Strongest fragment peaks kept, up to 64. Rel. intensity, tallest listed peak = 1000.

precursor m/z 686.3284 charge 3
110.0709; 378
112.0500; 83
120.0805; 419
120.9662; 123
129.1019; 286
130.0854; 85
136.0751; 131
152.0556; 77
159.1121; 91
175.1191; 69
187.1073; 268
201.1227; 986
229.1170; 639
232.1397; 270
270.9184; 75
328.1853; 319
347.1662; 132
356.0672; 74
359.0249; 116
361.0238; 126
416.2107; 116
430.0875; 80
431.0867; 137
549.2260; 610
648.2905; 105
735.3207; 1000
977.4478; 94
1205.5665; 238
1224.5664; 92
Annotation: 175.12 -> y1 +R, 232.14 -> y2 +G, 347.17 -> y3 +D, 549.23 -> y5 +SD, 648.29 -> y6 +V, 735.32 -> y7 +S, 229.12 -> b2 +DI, 328.19 -> b3 +V, 1205.57 -> b11-H2O, 201.12 -> a2, 159.11 -> int SV-CO, 187.11 -> int SV, 110.07 -> imm H
Proposed sequence: DIVVTIHEDNSVSVSDDGR (prob. 90%)
PTMs: none
Chemical formula: C84H137N25O35
Calculated monoisotopic mass: 2055.9709 Da
Error: -3.7 ppm
Bonds covered: 8 of 18
From protein: DNA gyrase subunit B (gyrB, Q9KVX3)
Position in protein: 58-76
Residues the ladder does not order: D1-I2, V4-V12, S15-D16

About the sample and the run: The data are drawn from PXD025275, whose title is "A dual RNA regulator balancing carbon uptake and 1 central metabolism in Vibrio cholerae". organism=Vibrio cholerae O1 biovar El Tor str. N16961. Recorded for this sample: material: cell lysate immunoprecipitate; genotype: wild type with SPA-tagged vcdP over-expression plasmid; treatment: anti-FLAG pull-down; medium: LB; time: mid-log phase. Protease used: trypsin. Precursors were fragmented using HCD; instrument: Q Exactive Plus.